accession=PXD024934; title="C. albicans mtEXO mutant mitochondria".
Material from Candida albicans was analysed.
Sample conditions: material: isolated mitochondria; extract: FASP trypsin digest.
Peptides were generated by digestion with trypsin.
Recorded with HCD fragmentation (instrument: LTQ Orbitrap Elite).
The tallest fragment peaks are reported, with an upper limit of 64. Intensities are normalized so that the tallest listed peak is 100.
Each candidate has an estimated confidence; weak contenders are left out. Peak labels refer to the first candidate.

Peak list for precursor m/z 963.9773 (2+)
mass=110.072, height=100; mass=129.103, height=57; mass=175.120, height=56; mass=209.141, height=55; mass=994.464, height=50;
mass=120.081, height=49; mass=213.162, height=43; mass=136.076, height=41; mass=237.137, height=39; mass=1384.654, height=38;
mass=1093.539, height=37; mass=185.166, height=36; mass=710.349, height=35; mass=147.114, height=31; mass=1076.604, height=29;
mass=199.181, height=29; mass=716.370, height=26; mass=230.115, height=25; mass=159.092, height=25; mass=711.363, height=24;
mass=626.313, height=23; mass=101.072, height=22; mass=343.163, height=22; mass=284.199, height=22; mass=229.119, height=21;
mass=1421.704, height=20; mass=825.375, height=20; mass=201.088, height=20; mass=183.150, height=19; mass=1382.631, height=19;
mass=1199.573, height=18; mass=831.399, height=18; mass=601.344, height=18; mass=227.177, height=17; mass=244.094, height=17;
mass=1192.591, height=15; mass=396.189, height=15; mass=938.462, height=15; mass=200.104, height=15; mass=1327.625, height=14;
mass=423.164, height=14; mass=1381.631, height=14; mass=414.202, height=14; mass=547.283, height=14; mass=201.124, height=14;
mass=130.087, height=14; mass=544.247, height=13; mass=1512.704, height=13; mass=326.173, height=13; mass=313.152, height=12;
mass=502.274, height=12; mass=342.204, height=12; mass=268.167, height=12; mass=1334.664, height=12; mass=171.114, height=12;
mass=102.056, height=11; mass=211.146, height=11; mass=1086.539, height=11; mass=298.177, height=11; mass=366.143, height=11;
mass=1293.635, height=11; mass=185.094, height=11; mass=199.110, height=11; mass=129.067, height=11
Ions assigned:
- 147.114: y1 +K
- 1076.604: y10
- 1421.704: y13 +SEE
- 711.363: y13²⁺
- 229.119: b2 +ID
- 343.163: b3 +N
- 129.103: y1-H2O
- 130.087: y1-NH3
- 201.124: a2
- 102.056: imm(E)
- 120.081: imm(F)
- 136.076: imm(Y)
Candidate peptides:
1) IDNYSEEPTTAFGEILK (prob. 0.90)
Elemental formula: C86H131N19O31
Theoretical neutral mass: 1925.9258 Da
Mass error: +7.4 ppm
Protein's organism: Candida albicans
Residues the ladder does not order: I1-D2, S5-E7, P8-L16
Probable second peptide in the scan: VLAEQGGANFLDYGSIDR (2+, m/z 962.98): y1 175.120, b2 213.162, b3 284.199, y5 547.283, y6 710.349, y7 825.375, y8 938.462, y10 1199.573, y13 1384.654